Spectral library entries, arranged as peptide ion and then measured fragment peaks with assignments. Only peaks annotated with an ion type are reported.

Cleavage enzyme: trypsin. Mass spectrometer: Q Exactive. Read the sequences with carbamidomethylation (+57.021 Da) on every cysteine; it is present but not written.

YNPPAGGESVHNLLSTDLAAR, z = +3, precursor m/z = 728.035
169.097	2	PA internal
175.119	6	y1
199.181	4	LL-CO internal
227.175	2	LL internal
250.119	2	a2
261.088	4	b2-NH3
266.149	2	PPA internal
278.114	12	b2
317.195	2	y3
412.182	2	PAGGE internal
430.278	19	y4
545.306	2	y5
646.352	9	y6
733.384	47	y7
791.912	2	y15++
846.469	42	y8
895.461	5	y18-H2O++
959.554	26	y9
1056.565	4	y10-NH3
1073.596	17	y10
1210.655	22	y11
1396.756	3	y13
1639.837	16	y16
1710.872	14	y17
1790.907	14	y18-NH3
1887.966	11	y19-NH3
1904.976	100	y19
Estimated confidence: 99%

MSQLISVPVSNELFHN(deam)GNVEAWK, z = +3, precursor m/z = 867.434
197.129	5	VP internal
201.123	2	IS internal
214.155	2	QL-CO internal
216.098	8	SQ internal
242.150	4	QL internal
243.136	2	EL internal
266.150	1	SVP-H2O internal
284.161	5	SVP internal
329.128	15	b3-H2O
329.182	7	SQL internal
331.126	3	SNE internal
333.193	9	y2
347.139	18	b3
404.230	6	y3
432.229	4	a4
442.213	2	b4-H2O
442.267	2	SQLI internal
460.223	11	b4
527.246	9	PVSNE internal
533.275	3	y4
555.299	2	b5-H2O
573.304	1	b5
640.333	3	PVSNEL internal
803.405	10	y7
912.434	2	y16-H2O++
918.432	12	y8
1014.489	5	y18++
1055.491	26	y9
1184.550	1	y10-H2O
1202.557	19	y10
1315.646	9	y11
1444.682	4	y12
1645.766	24	y14
1824.861	5	y16-NH3
1841.873	100	y16
Estimated confidence: 99%